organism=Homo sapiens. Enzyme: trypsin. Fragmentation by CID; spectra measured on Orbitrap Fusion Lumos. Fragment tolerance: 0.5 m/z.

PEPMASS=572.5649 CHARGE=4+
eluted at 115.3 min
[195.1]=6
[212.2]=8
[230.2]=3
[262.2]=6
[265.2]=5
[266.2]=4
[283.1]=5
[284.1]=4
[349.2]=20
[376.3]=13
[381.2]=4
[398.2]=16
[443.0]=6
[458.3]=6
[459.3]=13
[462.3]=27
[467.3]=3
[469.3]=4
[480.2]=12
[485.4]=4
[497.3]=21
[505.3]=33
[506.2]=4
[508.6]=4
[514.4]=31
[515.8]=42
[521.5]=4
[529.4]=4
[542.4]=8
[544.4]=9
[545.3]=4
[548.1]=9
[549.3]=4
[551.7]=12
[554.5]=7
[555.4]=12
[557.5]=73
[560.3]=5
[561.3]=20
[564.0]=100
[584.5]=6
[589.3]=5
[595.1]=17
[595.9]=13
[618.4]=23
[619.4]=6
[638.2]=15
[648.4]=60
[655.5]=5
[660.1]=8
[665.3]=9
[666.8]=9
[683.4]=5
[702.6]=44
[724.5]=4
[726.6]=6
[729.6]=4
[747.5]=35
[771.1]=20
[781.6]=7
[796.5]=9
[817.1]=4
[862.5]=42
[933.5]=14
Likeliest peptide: [+229.1629]-LQALANEQAAAAHELEK[+229.1629] and a sodium ion in place of a proton (+21.982 Da), position not fixed by the fragments
Probability: 90%
Protein's organism: Homo sapiens
Precursor neutral mass: 2286.230 Da
Peaks accounted for:
376.3: y1+
505.3: y2+
506.2: y2+ 13C
514.4: a3+
542.4: b3+
560.3: b8++
618.4: y3+
619.4: y3+ 13C
655.5: b4+
666.8: b11++
702.6: b12++
724.5: y11++
726.6: b5+
729.6: y4-H2O+
747.5: y4+
771.1: b13++
781.6: y12++
817.1: y13++